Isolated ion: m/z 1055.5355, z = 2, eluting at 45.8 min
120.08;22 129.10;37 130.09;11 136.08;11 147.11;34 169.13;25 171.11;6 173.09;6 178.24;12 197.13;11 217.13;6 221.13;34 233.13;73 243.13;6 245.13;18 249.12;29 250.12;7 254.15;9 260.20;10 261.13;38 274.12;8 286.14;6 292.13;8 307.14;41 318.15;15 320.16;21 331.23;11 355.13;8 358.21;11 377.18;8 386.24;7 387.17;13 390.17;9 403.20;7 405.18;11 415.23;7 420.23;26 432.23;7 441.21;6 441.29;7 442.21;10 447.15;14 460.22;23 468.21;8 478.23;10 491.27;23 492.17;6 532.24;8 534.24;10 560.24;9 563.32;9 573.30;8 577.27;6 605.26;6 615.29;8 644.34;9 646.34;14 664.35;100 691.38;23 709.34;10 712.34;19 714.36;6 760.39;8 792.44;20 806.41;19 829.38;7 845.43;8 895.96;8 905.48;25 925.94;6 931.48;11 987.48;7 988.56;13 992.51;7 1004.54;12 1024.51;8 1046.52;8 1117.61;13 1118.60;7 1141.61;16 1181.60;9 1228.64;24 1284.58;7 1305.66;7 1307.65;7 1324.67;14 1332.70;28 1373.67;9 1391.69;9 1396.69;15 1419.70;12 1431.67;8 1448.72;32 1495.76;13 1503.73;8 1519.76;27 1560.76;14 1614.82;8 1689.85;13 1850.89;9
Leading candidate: none found
Observed mass: 2109.056 Da

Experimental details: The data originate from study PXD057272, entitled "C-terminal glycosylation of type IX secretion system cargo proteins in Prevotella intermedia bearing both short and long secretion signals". The specimen is from Prevotella intermedia ATCC 25611 = DSM 20706. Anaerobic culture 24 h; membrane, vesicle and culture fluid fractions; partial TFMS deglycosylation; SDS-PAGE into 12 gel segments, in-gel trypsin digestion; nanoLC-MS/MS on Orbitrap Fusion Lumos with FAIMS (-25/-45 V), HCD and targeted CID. Sample details: strain: ATCC 25611; medium: brain-heart infusion and tryptic soy broth with hemin, vitamin K and cysteine; time: 24 h growth. The enzyme used for digestion was trypsin. The mass spectrometer used for acquisition was Orbitrap Fusion Lumos.